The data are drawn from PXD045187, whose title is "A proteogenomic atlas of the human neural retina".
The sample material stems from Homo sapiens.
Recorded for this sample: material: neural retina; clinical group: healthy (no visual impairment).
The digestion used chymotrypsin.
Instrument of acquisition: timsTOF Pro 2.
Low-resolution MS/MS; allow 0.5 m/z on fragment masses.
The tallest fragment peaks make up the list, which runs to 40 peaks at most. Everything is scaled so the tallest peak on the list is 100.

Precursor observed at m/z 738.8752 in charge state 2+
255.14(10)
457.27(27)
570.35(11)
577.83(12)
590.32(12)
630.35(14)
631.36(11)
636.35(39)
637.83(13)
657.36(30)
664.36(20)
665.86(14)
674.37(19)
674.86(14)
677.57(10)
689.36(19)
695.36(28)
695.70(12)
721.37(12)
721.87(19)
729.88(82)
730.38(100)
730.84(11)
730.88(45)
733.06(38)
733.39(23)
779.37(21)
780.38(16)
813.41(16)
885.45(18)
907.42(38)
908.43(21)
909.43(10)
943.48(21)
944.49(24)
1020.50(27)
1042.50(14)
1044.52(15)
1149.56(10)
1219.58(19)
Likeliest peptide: EKAQLQDLNDRF (prob. 99%)
Modifications: none; Chemical formula: C63H101N19O22; Mass error: -0.7 ppm; Backbone bonds with an ion: 6 of 11; Source protein: Neurofilament light polypeptide (NEFL, P07196); Species: Homo sapiens; Measured neutral mass: 1475.736 Da; Stretches of unproven order: A3-Q4, L8-F12
Assigned peaks: 457.27 [b4]; 570.35 [b5]; 664.36 [y5]; 674.37 [y11²⁺]; 729.88 [parent-H2O²⁺]; 779.37 [y6]; 813.41 [b7]; 907.42 [y7]; 908.43 [y7 13C]; 1020.50 [y8]; 1219.58 [y10]